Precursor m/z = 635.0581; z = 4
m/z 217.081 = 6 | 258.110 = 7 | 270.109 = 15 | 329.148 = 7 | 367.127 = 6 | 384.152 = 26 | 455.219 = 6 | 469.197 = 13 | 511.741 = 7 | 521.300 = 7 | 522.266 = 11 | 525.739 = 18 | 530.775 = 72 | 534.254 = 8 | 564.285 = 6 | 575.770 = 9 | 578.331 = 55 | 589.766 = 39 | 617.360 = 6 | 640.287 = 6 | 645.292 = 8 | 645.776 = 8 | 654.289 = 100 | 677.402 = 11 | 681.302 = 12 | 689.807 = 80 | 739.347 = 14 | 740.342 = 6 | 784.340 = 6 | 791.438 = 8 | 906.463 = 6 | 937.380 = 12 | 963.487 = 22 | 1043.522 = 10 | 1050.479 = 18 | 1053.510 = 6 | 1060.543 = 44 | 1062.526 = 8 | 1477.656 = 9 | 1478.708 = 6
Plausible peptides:
* SVEM(+15.99)HHEALQEAVPGDNVGFNIK [0.99]
Mods: oxidation on M4; Calculated monoisotopic mass: 2536.2016 Da; Error: +0.7 ppm; Intensity explained: 87%; Bonds covered: 12 of 22; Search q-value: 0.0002; Species: Ramazzottius varieornatus
Annotation: int QE at 258.110 | int PGD at 270.109 | int QEA at 329.148 | int PGDN at 384.152 | b8^2 at 469.197 | y4 at 521.300 | y10-NH3^2 at 522.266 | b9^2 at 525.739 | y10^2 at 530.775 | y5 at 578.331 | b10^2 at 589.766 | b11-H2O^2 at 645.292 | b11-NH3^2 at 645.776 | b11^2 at 654.289 | y6 at 677.402 | b12-NH3^2 at 681.302 | b12^2 at 689.807 | b13^2 at 739.347 | y7 at 791.438 | y8 at 906.463 | b8 at 937.380 | y9 at 963.487 | y10-NH3 at 1043.522 | b9 at 1050.479 | y10 at 1060.543 | b13 at 1477.656

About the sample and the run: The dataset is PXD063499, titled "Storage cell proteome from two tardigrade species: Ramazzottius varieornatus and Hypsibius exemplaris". Organisms in this study: Ramazzottius varieornatus and Hypsibius exemplaris. Sample details: material: storage cells; treatment: starved 48 h. The proteins were cleaved with trypsin. Instrument: Orbitrap Exploris 480, HCD.